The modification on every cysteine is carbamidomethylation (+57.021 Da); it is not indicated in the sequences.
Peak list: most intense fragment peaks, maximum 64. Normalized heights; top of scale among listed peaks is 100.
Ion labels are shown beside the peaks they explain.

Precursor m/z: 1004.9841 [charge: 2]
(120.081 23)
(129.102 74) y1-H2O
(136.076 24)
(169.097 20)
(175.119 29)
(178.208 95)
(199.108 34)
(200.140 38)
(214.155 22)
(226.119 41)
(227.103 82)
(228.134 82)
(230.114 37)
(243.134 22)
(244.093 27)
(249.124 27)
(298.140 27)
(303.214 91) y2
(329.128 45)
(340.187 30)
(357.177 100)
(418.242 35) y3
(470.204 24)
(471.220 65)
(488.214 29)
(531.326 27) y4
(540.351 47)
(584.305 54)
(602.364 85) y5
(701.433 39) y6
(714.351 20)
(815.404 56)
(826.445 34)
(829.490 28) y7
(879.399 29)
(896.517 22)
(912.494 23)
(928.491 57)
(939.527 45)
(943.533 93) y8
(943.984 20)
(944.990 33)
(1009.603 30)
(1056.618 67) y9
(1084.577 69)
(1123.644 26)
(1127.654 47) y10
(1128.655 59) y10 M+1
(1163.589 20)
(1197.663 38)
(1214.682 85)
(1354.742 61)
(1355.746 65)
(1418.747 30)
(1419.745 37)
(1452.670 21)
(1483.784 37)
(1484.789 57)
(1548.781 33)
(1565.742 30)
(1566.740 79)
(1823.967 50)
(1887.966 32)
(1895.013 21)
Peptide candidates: {"[+42.0106]-PELEGM[+15.9949]S[+79.9663]ALNQVAIDRK": 0.90}
Modified residues: acetylation on the N-terminus, oxidation on M6 and phosphorylation on S7 | Molecular formula: C81H138N23O32PS | Theoretical neutral mass: 2007.9337 Da | Precursor error: +9.9 ppm | Share of listed intensity explained: 23% | Measured neutral mass: 2007.954 Da

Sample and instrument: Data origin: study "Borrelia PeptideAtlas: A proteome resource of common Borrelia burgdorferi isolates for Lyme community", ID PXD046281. Material from Borreliella burgdorferi was analysed. Conditions of this sample: run type: fraction series; strain: B31-5A4; extract: total proteome, high pH reversed-phase fractionation; fraction: fraction 8.